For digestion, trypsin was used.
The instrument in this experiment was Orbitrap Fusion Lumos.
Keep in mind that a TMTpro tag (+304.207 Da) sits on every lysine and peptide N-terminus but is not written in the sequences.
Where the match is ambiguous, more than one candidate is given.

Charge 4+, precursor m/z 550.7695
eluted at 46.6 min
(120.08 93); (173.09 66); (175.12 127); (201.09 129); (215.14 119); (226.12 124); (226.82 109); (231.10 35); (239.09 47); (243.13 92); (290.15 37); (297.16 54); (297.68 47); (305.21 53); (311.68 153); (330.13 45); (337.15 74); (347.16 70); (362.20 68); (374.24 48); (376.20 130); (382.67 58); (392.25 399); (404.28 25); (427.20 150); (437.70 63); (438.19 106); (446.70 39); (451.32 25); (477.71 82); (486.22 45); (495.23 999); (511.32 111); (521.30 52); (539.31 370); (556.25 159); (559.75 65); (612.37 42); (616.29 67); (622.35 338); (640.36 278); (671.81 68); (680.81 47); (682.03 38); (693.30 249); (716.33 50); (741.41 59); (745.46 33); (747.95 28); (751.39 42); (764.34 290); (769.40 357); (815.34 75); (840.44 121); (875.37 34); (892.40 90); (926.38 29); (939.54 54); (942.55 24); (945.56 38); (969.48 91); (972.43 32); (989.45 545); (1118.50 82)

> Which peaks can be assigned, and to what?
{"y1 +R": 175.12, "y2 +D": 290.15, "y3 +H": 427.20, "y4 +E": 556.25, "y5 +H": 693.30, "y5^2": 347.16, "y6 +A": 764.34, "y6^2": 382.67, "y7 +Q": 892.40, "y7^2": 446.70, "y8 +P": 989.45, "y8^2": 495.23, "y9 +E": 1118.50, "y9^2": 559.75, "y10^2 +I": 616.29, "y11^2 +E": 680.81, "y12^2 +A": 716.33, "b1 +S": 392.25, "b2 +F": 539.31, "b3 +T": 640.36, "b4 +E": 769.40, "b5 +A": 840.44, "b6 +E": 969.48, "y7-NH3": 875.37, "y7-H2O^2": 437.70, "y7-NH3^2": 438.19, "y8-NH3": 972.43, "y8-H2O^2": 486.22, "y11-H2O^2": 671.81, "b2-H2O": 521.30, "b3-H2O": 622.35, "b4-H2O": 751.39, "a2": 511.32, "a3": 612.37, "a4": 741.41, "int(EA-CO)": 173.09, "int(EA)": 201.09, "int(EI-CO)": 215.14, "int(PQ)": 226.12, "int(TE)": 231.10, "int(EI)": 243.13, "int(PQA)": 297.16, "int(EAE)": 330.13, "imm F": 120.08, "intact tag": 305.21}

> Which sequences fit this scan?
SFTEAEIEPQAHEHDR (very strong)

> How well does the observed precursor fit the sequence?
Referenced to the computed m/z of 550.7702, the error is -1.3 ppm.

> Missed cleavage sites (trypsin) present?
Count: 0.

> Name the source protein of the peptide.
Isovaleryl-CoA dehydrogenase (Bd1201, Q6MNP2), residues 52 to 67.

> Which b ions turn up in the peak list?
b1, b2, b3, b4, b5 and b6.